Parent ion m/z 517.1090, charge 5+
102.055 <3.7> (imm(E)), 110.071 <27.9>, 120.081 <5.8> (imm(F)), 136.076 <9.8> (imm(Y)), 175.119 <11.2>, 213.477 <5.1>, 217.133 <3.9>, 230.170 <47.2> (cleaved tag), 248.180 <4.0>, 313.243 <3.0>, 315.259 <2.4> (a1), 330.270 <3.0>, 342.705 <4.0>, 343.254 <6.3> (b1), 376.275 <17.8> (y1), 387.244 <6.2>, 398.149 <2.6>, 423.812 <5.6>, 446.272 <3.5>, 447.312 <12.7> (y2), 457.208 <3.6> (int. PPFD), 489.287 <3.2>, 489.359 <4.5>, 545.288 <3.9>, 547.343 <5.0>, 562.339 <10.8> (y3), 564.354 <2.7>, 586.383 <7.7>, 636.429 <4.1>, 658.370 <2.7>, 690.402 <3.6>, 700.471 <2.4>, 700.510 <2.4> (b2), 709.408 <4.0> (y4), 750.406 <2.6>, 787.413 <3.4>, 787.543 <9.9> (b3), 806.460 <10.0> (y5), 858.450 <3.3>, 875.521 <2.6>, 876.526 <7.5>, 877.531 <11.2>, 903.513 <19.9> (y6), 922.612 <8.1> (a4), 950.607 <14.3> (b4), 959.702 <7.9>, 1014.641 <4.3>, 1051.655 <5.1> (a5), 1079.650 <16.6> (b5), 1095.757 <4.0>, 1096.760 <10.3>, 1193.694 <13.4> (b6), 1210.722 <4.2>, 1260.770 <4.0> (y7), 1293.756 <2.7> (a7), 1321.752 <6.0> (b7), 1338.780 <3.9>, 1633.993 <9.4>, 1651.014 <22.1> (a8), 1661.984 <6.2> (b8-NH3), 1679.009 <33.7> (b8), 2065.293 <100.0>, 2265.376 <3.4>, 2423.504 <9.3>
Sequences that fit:
1) (tmt)-LK(tmt)SYENQK(tmt)PPFDAK(tmt) 99%
Calculated mass: 2580.5087 Da
Error: -0.0 ppm
Explained intensity: 49%
Bonds covered: 13 of 13
Precursor neutral mass: 2580.509 Da
Residues the ladder does not order: none

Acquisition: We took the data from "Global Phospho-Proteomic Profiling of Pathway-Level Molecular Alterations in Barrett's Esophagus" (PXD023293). Sample from Homo sapiens. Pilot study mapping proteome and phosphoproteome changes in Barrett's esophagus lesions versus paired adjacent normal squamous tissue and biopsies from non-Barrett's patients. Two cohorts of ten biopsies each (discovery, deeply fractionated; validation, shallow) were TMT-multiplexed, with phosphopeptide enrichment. The sample: material: esophageal biopsy; multiplexed: Barrett's esophagus, paired adjacent normal and non-Barrett's control biopsies. The digest was prepared with trypsin. Data acquired on Q Exactive HF-X. Where isotope peaks gave a fragment's charge, it was converted to its singly charged m/z.